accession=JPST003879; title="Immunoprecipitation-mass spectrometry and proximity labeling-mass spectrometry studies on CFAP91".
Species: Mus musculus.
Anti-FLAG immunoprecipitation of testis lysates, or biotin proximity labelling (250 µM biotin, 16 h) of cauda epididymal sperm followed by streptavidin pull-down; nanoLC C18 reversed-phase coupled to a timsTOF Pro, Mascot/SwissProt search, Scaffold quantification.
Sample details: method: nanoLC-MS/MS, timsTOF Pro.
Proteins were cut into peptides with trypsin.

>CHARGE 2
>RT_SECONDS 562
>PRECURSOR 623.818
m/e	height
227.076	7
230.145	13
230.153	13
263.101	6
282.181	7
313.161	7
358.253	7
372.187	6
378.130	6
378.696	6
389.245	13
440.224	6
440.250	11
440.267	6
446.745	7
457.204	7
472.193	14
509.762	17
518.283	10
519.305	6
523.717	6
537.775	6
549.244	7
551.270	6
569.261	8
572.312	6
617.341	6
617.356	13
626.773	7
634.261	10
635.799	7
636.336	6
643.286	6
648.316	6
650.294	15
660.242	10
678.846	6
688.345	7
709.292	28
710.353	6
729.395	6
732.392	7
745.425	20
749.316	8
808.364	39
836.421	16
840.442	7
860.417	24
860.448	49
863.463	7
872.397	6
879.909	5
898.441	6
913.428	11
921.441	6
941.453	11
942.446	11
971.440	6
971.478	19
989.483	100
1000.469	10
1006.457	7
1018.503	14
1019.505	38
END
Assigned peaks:
230.153	a2
389.245	y3
518.283	y4
617.356	y5
745.425	y6
860.448	y7
971.478	y8-H2O
989.483	y8
First choice: (cam)-SLEDQVETLR
Conf.: 65%